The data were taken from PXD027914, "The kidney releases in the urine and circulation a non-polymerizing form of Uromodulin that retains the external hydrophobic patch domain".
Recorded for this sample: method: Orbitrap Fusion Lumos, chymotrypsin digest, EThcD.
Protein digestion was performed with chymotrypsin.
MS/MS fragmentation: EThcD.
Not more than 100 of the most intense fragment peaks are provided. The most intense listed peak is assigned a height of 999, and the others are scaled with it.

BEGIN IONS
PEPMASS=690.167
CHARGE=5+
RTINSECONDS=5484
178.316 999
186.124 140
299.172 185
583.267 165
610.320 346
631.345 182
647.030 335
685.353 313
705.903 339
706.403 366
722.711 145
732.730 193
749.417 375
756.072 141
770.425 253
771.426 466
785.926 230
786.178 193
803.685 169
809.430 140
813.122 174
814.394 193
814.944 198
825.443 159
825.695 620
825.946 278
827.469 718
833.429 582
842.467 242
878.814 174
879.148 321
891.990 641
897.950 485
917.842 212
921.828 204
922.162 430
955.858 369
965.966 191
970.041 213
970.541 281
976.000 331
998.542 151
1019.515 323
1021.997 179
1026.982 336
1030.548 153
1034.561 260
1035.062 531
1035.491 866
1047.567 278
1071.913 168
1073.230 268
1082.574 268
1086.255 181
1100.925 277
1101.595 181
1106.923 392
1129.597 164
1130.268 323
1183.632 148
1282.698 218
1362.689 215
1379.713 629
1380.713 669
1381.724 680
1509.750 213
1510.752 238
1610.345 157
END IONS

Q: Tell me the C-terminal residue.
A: Phenylalanine [F].

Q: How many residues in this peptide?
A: Residue count: 29.

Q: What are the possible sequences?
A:
1. NVEIDPEIQKVKSREREQIKSLNNQFASF: high

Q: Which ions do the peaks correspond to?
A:
- a2, 186.124
- z5, 583.267
- c16(3+), 647.030
- c6, 685.353
- c12(2+), 705.903
- c12(2+) 13C, 706.403
- z18(3+), 722.711
- c18(3+), 732.730
- c13(2+), 749.417
- c19(3+), 770.425
- c20(3+), 813.122
- c7, 814.394
- c14(2+), 827.469
- z14(2+), 833.429
- z22(3+), 878.814
- z22(3+) 13C, 879.148
- c15(2+), 891.990
- z15(2+), 897.950
- c23(3+), 917.842
- z23(3+), 921.828
- z23(3+) 13C, 922.162
- c24(3+), 955.858
- c16(2+), 970.041
- c16(2+) 13C, 970.541
- z16(2+), 976.000
- c25(3+), 998.542
- z17(2+), 1019.515
- c17(2+), 1034.561
- c17(2+) 13C, 1035.062
- c26(3+), 1047.567
- z27(3+), 1073.230
- y18-H2O(2+), 1082.574
- c10, 1183.632
- c11, 1282.698
- z12, 1380.713
- y23-NH3(2+), 1381.724
- z13, 1509.750
- z13+H, 1510.752

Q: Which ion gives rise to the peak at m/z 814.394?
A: At m/z 814.394: c7, corresponding to the first 7 residues (NVEIDPE), charge 1+.

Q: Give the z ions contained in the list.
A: z5, z12, z13, z14, z15, z16, z17, z18, z22, z23 and z27.

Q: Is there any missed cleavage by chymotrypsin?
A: The chain stayed uncut after L22 and F26, which makes 2.

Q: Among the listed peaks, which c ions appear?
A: c6, c7, c10, c11, c12, c13, c14, c15, c16, c17, c18, c19, c20, c23, c24, c25 and c26.